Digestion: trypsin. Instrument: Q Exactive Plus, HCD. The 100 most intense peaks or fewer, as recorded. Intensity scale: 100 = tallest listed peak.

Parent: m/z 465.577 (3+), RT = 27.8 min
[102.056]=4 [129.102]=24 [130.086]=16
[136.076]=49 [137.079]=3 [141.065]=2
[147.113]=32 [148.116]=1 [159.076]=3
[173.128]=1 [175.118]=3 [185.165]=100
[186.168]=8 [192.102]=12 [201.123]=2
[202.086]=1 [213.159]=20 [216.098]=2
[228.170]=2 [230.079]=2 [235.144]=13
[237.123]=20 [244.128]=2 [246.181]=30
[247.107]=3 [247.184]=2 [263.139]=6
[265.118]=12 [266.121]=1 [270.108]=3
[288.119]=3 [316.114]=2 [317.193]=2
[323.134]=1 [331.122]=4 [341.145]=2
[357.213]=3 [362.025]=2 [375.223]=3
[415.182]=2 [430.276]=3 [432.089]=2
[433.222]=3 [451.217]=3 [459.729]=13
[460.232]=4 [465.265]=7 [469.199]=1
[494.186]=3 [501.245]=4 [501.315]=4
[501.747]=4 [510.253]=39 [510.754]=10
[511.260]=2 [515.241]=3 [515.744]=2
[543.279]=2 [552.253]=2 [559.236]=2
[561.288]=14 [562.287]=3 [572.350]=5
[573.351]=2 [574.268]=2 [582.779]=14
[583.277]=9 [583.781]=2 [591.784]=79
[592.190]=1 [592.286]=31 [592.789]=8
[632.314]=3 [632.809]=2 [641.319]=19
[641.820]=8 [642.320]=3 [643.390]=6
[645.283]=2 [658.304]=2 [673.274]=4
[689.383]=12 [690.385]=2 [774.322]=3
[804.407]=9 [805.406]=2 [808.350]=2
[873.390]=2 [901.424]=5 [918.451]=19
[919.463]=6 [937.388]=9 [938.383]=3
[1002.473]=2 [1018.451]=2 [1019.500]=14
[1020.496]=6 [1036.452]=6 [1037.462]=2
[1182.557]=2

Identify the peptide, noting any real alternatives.
LVYTNDKGEEVK
Reliability: very strong

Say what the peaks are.
102.056: imm(E)
129.102: y1-H2O
130.086: y1-NH3
136.076: imm(Y)
137.079: imm(Y) iso1
147.113: y1
148.116: y1 iso1
185.165: a2
186.168: a2 iso1
213.159: b2
216.098: TN internal
228.170: y2-H2O
235.144: VY-CO internal
237.123: YT-CO internal
244.128: DK internal
246.181: y2
247.107: YT-H2O internal
247.184: y2 iso1
263.139: VY internal
265.118: YT internal
266.121: YT internal iso1
316.114: GEE internal
331.122: TND internal
357.213: y3-H2O
375.223: y3
415.182: GEEV internal
451.217: y8-NH3++
459.729: y8++
460.232: y8++ iso1
494.186: YTND internal
501.245: y9-H2O++
501.747: y9-H2O++ iso1
510.253: y9++
510.754: y9++ iso1
511.260: y9++ iso2
543.279: y5-H2O
561.288: y5
562.287: y5 iso1
582.779: y10-H2O++
583.277: y10-H2O++ iso1
583.781: y10-H2O++ iso2
591.784: y10++
592.286: y10++ iso1
592.789: y10++ iso2
632.314: y11-H2O++
641.319: y11++
641.820: y11++ iso1
642.320: y11++ iso2
689.383: y6
690.385: y6 iso1
804.407: y7
805.406: y7 iso1
901.424: y8-NH3
918.451: y8
1019.500: y9
1020.496: y9 iso1
1182.557: y10

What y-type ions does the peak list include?
y1, y2, y3, y5, y6, y7, y8, y9, y10 and y11.

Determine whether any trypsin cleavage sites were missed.
The chain stayed uncut after K7, which makes 1.